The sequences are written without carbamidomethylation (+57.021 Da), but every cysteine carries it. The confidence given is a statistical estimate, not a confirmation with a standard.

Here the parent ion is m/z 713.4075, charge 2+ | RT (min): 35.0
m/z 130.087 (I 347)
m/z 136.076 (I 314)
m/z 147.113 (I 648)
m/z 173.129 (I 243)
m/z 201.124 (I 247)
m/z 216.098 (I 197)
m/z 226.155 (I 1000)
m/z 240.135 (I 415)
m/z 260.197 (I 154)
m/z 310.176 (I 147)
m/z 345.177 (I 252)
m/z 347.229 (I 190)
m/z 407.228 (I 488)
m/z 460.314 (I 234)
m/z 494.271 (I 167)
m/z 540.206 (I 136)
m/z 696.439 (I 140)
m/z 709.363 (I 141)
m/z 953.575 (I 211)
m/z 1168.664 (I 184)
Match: GSISQSGIHVLSIK
Conf.: very strong
PTMs: none
Molecular formula: C62H108N18O20
Error: +1.2 ppm
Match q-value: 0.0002
From protein: Pregnancy zone protein (LOC100061763, F6REX3)
Protein positions: 501-514
Taxon: Equus caballus
Precursor neutral mass: 1424.800 Da
Residues the ladder does not order: G1-I3, S6-I8, H9-V10
Fragment matches: 130.087 [y1-NH3]; 147.113 [y1]; 173.129 [int(SI-CO)]; 201.124 [int(SI)]; 216.098 [int(SQ)]; 240.135 [b3-H2O]; 260.197 [y2]; 345.177 [b4]; 347.229 [y3]; 460.314 [y4]; 696.439 [y6]; 953.575 [y9]; 1168.664 [y11]

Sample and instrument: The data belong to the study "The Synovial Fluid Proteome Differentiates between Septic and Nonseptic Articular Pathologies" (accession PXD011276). The sample material stems from Equus caballus. Sample conditions: material: synovial fluid; health: osteochondrosis; extract: ProteoMiner low-abundance protein enrichment, on-bead tryptic digest. The sample was digested using trypsin. Analysis was carried out on Q Exactive.